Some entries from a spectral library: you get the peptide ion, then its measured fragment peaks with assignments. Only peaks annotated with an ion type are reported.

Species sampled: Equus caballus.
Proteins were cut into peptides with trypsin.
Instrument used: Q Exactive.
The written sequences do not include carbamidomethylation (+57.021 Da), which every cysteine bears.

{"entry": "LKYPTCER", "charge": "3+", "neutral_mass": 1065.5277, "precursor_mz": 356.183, "moz": [133.043, 136.076, 157.109, 158.092, 171.113, 175.119, 199.108, 233.128, 242.186, 261.124, 262.086, 286.151, 290.080, 292.166, 304.161, 405.250, 447.165, 464.193, 547.228, 565.240, 644.283, 662.293, 807.347, 825.354], "h": [10.5, 56.2, 5.3, 21.9, 13.3, 100.0, 4.6, 5.0, 11.3, 5.2, 8.2, 4.5, 6.6, 8.6, 21.3, 16.6, 7.7, 48.0, 5.2, 22.6, 21.0, 53.0, 4.1, 6.7], "annotation": ["imm. C(cam)", "imm. Y", "y1-H2O", "y1-NH3", "int PT-CO", "y1", "int PT", "int YP-CO", "b2", "int YP", "int TC", "y2-H2O", "int CE", "int KY", "y2", "b3", "y3-NH3", "y3", "y4-H2O", "y4", "y5-H2O", "y5", "y6-H2O", "y6"]}
Certainty: 99%

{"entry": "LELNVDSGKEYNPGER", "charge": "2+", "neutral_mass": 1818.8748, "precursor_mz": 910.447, "moz": [175.119, 186.124, 214.119, 215.139, 228.134, 243.134, 339.167, 356.218, 357.177, 458.236, 470.261, 572.279, 735.341, 864.384, 1049.501, 1136.533, 1251.562, 1350.626, 1464.662], "h": [36.5, 20.9, 12.6, 59.1, 38.7, 100.0, 9.3, 14.2, 10.1, 48.0, 10.7, 16.4, 36.1, 31.3, 22.2, 44.9, 58.3, 16.6, 11.1], "annotation": ["y1", "int GK", "int NV", "a2", "int LN", "b2", "int ELN-H2O", "b3", "int ELN", "y4", "b4", "y5", "y6", "y7", "y9", "y10", "y11", "y12", "y13"]}
Certainty: 99%